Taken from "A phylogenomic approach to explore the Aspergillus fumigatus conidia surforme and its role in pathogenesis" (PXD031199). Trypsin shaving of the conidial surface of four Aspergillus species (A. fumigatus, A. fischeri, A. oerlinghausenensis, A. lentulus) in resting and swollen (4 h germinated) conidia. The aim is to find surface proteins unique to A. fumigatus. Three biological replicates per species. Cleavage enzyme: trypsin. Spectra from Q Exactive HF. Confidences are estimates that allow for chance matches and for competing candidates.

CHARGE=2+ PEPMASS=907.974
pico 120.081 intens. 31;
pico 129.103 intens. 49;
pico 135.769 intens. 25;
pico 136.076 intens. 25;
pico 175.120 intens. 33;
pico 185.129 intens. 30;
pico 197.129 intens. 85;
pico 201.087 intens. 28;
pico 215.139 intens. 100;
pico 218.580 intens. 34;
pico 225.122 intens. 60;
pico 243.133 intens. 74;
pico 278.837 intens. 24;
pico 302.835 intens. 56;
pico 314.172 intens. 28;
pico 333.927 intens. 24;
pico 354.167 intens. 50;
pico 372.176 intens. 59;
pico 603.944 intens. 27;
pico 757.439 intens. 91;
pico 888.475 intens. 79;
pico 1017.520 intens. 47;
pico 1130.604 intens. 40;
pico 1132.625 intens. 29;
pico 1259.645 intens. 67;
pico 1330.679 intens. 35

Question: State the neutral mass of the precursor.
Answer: It comes to 1813.933 Da, via (m/z − 1.00728) × 2.

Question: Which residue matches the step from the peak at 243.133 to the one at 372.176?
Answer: With a residue mass of 129.043, glutamate (E) matches the gap of 129.043.

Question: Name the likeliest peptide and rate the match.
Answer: EIELAEIEMPGLMAIR
How sure: 99%

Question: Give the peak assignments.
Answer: 175.120 [y1] | 757.439 [y7] | 888.475 [y8] | 1017.520 [y9] | 1130.604 [y10] | 1259.645 [y11] | 1330.679 [y12] | 243.133 [b2] | 372.176 [b3] | 225.122 [b2-H2O] | 354.167 [b3-H2O] | 215.139 [a2] | 185.129 [LA internal] | 201.087 [AE internal] | 314.172 [ELA internal]